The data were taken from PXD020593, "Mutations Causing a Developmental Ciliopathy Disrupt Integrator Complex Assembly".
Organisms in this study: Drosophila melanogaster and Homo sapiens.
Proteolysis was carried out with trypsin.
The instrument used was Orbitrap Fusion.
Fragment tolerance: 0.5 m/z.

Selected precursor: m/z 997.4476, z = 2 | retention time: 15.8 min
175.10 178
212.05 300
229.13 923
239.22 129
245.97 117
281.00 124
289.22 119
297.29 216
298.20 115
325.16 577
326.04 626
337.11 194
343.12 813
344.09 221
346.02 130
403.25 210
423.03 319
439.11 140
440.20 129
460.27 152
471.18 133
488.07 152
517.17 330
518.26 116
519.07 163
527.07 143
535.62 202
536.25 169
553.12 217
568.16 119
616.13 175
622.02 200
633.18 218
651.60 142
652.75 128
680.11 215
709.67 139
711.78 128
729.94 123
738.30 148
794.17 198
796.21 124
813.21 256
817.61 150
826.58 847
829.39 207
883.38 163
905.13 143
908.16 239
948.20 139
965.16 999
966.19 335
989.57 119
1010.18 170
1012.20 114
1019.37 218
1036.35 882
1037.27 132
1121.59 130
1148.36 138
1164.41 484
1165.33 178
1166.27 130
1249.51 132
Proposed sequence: NNNPLNYQAGNNYNNNR (confidence 0.99)
PTMs: none
Formula: C81H120N30O30
Calculated monoisotopic mass: 1992.8787 Da
Mass error: +1.0 ppm
Share of listed intensity explained: 64%
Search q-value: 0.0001
From protein: RNA helicase (mahe, Q9W3M7)
Neutral mass: 1992.881 Da
Order not fixed by the main ion series: P4-L5, N6-Y7
Explained peaks:
175.10,y1
212.05,b2-17
229.13,b2
289.22,y2
325.16,b3-18
326.04,b3-17
343.12,b3
403.25,y3
423.03,b4-17
517.17,y4
518.26,y4 iso1
536.25,b5-17
553.12,b5
680.11,y5
794.17,y6
813.21,b7-17
826.58,y14^2+
883.38,y15^2+
908.16,y7
965.16,y8
966.19,y8 iso1
1019.37,y9-17
1036.35,y9
1037.27,y9 iso1
1164.41,y10
1165.33,y10 iso1